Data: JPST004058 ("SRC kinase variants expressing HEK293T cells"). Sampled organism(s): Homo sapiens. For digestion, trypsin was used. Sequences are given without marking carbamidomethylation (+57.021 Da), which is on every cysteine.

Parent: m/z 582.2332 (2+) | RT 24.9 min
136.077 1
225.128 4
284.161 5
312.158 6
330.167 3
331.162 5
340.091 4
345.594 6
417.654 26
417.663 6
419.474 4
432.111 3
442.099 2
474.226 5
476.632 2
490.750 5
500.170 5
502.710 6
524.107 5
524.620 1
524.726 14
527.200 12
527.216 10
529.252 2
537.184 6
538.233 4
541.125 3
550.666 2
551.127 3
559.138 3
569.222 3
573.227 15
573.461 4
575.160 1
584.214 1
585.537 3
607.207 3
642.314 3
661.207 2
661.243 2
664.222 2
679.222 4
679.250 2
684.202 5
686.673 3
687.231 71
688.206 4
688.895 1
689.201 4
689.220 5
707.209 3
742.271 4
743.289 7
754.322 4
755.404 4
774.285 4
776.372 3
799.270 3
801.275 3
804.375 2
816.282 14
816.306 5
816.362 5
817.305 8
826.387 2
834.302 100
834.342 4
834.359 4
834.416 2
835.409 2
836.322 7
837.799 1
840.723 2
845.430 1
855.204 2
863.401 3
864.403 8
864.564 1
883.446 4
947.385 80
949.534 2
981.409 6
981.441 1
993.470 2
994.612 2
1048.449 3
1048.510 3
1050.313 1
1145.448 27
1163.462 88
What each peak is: y5+ 834.302 | precursor+ 1163.462 | y6+ 947.385 | y4+ 687.231 | y5++ 417.654 | precursor-H2O++ 573.227 | y7++ 524.726 | y3+ 527.200 | b3-H2O+ 312.158 | b7-H2O++ 500.170 | internal-CY(ph)H 541.125 | y7+ 1048.449 | b3+ 330.167 | internal-LFCY(ph) 664.222 | imm Y 136.077
Proposed sequence: DTLFCY(ph)HK, 0.99
Calculated mass: 1162.4518 Da
Share of listed intensity explained: 59%
Bond coverage: 5 of 7
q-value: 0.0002
Source protein: RNA cytidine acetyltransferase (NAT10, Q9H0A0)
Residues: 513-520
Observed mass: 1162.452 Da